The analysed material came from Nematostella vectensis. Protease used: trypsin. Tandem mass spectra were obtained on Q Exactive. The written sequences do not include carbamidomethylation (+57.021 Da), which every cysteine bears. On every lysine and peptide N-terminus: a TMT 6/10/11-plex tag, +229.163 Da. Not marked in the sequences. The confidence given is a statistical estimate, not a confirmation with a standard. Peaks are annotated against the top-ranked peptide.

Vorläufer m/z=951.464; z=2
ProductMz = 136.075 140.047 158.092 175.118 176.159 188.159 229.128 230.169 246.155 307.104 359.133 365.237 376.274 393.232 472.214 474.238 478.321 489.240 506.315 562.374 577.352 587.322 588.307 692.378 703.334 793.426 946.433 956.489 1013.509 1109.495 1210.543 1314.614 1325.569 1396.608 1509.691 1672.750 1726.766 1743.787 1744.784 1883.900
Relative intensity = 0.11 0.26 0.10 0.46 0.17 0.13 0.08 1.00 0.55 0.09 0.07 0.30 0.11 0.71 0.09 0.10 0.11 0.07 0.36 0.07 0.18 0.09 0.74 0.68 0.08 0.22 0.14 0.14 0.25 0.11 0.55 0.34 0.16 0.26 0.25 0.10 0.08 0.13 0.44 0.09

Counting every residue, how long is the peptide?
14 residues in total.

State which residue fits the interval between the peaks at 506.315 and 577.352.
The separation is 71.037, consistent with alanine (A) at residue mass 71.037.

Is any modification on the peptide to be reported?
No, none to report.

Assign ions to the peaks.
  230.169 cleaved tag
  588.307 y5
  393.232 b1
  692.378 b4
  246.155 y2
  1210.543 y10
  175.118 y1
  506.315 b2
  1314.614 b9
  365.237 a1
  1396.608 y12
  1013.509 b7
  1509.691 y13
  793.426 b5
  577.352 b3
  1325.569 y11
  946.433 y8
  956.489 b6
  1109.495 y9
  478.321 a2
  136.075 imm Y
  158.092 y1-NH3
  472.214 y4-NH3
  703.334 y6
  229.128 y2-NH3
  489.240 y4
  359.133 internal-GWD

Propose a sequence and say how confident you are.
YLADTYGWDVNEAR (99%)

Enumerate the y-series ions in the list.
y1, y2, y4, y5, y6, y8, y9, y10, y11, y12 and y13.

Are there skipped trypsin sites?
Missed sites: 0.